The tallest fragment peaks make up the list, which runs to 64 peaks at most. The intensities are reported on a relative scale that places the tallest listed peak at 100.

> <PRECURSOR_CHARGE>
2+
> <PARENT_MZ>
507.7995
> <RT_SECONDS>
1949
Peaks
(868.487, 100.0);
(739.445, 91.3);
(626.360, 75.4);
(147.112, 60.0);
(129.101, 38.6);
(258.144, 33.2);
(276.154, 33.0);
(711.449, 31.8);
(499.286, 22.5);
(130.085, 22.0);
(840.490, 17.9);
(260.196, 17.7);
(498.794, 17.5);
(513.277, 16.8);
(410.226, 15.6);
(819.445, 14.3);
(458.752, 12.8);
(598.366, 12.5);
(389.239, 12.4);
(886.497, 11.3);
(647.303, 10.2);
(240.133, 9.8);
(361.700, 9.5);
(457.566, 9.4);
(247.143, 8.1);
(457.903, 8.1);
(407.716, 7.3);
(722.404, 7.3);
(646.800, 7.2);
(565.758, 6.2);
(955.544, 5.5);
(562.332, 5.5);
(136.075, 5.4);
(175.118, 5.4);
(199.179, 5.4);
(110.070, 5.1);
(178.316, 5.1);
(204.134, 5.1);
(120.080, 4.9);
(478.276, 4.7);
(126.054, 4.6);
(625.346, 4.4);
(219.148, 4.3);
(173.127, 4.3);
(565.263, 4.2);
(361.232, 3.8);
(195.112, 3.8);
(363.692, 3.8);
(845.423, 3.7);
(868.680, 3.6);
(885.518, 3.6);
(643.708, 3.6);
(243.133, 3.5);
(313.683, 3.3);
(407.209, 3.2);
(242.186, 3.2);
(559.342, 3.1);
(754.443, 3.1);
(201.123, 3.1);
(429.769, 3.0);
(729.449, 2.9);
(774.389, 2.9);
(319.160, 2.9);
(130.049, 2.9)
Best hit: REVAGLLEK
Match confidence: confident, 99%
Elemental formula: C44H79N13O14
Theoretical neutral mass: 1013.5869 Da
Precursor mass error: -2.5 ppm
Cleavages seen: 6 of 8
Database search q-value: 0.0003
Peak labels: 129.101 y1-H2O | 130.085 y1-NH3 | 147.112 y1 | 243.133 int(LE) | 258.144 y2-H2O | 276.154 y2 | 313.683 b6++ | 389.239 y3 | 498.794 precursor-H2O++ | 499.286 precursor-NH3++ | 513.277 b5 | 559.342 y5 | 598.366 a6 | 626.360 b6 | 711.449 a7 | 729.449 y7 | 739.445 b7 | 840.490 a8 | 868.487 b8

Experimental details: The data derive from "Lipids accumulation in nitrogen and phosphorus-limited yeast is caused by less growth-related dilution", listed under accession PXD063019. Organisms in this study: Yarrowia lipolytica and Rhodotorula toruloides. Experimental condition: strain: IFO0880; material: cells; method: label-free data-dependent acquisition, Orbitrap Fusion Lumos. Digestion protease: trypsin. Fragmentation was carried out by HCD.